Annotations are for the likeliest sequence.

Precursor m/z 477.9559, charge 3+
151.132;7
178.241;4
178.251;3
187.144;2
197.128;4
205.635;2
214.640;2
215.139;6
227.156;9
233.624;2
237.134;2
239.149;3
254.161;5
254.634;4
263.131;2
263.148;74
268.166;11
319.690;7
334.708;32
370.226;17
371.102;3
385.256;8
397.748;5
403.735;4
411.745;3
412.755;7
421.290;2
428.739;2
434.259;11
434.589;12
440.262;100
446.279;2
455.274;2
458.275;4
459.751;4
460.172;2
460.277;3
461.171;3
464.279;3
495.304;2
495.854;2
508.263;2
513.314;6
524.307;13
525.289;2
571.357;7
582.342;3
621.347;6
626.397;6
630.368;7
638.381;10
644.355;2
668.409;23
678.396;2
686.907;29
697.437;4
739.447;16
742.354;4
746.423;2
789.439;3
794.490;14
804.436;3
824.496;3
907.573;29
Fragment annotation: b3²⁺ = 205.635, b2-NH3 = 237.134, b2 = 254.161, b4-NH3²⁺ = 254.634, b4²⁺ = 263.148, b5²⁺ = 319.690, y3 = 385.256, y7²⁺ = 397.748, b7²⁺ = 403.735, b8²⁺ = 460.277, y4-H2O = 495.304, b4-NH3 = 508.263, y4 = 513.314, b9²⁺ = 524.307, b4 = 525.289, b5-NH3 = 621.347, y5 = 626.397, y6 = 697.437, b7-NH3 = 789.439, y7 = 794.490, y8 = 907.573
Best hit: RPRDLPAIQPRL
Estimated probability: 99%
Modified residues: none | Molecular formula: C63H110N22O16 | Calculated mass: 1430.8470 Da | Matched intensity: 35% | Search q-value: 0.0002 | Source protein: Pyridoxal phosphate homeostasis protein (PLPBP, O94903) | Location: 31-42 | Protein's organism: Homo sapiens | Order not fixed by the main ion series: R1-P2, P10-L12

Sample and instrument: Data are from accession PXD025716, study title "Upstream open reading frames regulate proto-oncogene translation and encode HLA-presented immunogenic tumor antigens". Species: Homo sapiens. HLA class I immunoaffinity purification with pan-HLA antibody W6/32 from CD34-enriched progenitor cells; peptides separated on 25 cm PepMap nano-LC column, 90 min gradient, Orbitrap Fusion Lumos, data-dependent top-speed CID, m/z 400–650. Conditions of this sample: material: CD34-enriched hematopoietic progenitor cells from mobilized blood; clinical group: benign (no hematological malignancy); extract: HLA class I peptides (W6/32 immunoaffinity); method: nano-LC-MS/MS, Orbitrap Fusion Lumos, CID, positive. Note that the peptides were measured with no protease digestion. Fragmentation | CID.